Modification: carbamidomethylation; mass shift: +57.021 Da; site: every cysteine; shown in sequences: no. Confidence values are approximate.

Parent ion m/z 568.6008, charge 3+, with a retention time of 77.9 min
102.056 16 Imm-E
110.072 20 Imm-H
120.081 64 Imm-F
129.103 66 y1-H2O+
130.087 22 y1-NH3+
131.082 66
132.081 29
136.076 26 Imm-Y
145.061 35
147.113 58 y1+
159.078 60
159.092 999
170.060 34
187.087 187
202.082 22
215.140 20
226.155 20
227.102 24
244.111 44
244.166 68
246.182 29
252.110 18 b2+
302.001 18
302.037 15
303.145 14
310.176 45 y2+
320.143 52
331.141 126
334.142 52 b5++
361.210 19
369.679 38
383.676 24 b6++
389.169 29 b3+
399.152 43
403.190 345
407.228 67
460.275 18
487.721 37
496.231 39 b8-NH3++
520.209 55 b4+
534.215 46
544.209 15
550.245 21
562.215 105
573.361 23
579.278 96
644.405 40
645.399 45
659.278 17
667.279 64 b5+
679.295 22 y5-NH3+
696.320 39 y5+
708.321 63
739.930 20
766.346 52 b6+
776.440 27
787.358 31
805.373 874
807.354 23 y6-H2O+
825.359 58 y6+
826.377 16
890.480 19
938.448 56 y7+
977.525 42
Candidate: NHHMFVLEQEEYK
How sure: 99%
Modified residues: none
Error: +1.9 ppm
Intensity explained: 18%
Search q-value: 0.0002
Cleavage: one end was not made by the enzyme

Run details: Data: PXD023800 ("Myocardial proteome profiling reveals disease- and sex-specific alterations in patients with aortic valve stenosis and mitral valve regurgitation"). Sample species: Homo sapiens. Experimental condition: run type: pooled QC; method: Q Exactive HF-X, label-free data-dependent acquisition, unfractionated. Enzymatic digestion was performed using trypsin. The method of fragmentation was HCD.